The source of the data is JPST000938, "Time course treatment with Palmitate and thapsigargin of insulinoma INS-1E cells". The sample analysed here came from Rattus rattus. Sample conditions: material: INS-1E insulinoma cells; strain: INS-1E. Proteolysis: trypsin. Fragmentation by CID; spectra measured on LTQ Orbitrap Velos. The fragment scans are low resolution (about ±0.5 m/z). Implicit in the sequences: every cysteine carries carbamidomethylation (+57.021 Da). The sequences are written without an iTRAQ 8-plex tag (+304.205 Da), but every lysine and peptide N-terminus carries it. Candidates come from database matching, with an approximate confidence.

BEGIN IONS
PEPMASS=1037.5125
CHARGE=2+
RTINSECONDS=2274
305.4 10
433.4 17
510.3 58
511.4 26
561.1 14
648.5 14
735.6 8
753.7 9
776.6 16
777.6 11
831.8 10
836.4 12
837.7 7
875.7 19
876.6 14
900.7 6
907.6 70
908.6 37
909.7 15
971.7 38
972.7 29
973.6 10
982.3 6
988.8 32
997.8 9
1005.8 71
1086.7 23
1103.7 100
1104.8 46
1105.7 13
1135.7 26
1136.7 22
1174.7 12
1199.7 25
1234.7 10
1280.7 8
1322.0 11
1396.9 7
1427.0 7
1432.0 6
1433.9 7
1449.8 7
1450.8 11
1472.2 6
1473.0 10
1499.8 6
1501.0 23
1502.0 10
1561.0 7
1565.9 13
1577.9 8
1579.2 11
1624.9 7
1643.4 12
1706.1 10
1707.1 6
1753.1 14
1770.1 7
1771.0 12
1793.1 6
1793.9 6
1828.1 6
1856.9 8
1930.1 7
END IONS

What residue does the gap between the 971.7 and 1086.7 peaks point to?
It works out to 115.0, which fits aspartate (D) (residue mass 115.0).

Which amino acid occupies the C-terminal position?
R (arginine).

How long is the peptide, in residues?
15 residues in total.

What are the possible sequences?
{"QQSQVLDAM(ox)QDSFTR": "99%"}

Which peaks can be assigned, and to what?
433.4 → b1
510.3 → y4
511.4 → y4 isotope
648.5 → b3
735.6 → y6-H2O
753.7 → y6
776.6 → b4
875.7 → b5
900.7 → y7
971.7 → y8
972.7 → y8 isotope
988.8 → b6
1086.7 → y9
1103.7 → b7
1104.8 → b7 isotope
1174.7 → b8
1199.7 → y10
1280.7 → y11-H2O
1322.0 → b9
1427.0 → y12
1432.0 → b10-H2O
1449.8 → b10
1624.9 → y14-NH3
1771.0 → a13